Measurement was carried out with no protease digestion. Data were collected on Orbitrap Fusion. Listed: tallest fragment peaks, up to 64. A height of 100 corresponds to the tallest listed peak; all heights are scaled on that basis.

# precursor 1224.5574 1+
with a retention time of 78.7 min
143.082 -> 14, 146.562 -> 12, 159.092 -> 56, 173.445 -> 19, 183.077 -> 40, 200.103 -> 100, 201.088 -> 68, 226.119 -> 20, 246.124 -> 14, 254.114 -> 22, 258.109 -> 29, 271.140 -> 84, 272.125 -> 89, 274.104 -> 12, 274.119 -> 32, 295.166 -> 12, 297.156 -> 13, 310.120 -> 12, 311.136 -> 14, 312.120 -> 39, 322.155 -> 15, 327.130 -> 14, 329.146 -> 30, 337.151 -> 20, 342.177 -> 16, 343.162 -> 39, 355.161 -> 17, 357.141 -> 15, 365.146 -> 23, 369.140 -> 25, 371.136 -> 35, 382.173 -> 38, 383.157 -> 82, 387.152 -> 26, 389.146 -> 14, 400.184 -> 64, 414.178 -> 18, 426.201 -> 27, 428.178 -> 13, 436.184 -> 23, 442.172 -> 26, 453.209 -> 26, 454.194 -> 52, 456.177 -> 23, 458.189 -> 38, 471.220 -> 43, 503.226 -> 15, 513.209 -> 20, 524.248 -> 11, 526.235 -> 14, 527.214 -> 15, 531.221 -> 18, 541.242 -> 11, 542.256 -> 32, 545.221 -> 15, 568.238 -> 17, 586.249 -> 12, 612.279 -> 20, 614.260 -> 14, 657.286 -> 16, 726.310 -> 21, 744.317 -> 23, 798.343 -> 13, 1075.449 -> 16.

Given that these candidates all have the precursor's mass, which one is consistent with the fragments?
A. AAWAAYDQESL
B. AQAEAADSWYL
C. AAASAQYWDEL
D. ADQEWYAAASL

Option B: AQAEAADSWYL.

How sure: 0.99
Explained peaks:
ion	m/z
y2+	295.166
b2+	200.103
b3+	271.140
b4+	400.184
b5+	471.220
b6+	542.256
b7+	657.286
b8+	744.317
b5-H2O+	453.209
b5-NH3+	454.194
b6-H2O+	524.248
b8-H2O+	726.310
b10-H2O+	1075.449
int AEA-H2O	254.114
int AAD	258.109
int AEA	272.125
int ADS	274.104
int QAE-H2O	311.136
int QAE	329.146
int AEAA	343.162
int DSW-H2O	371.136
int EAAD	387.152
int DSW	389.146
immonium W	159.092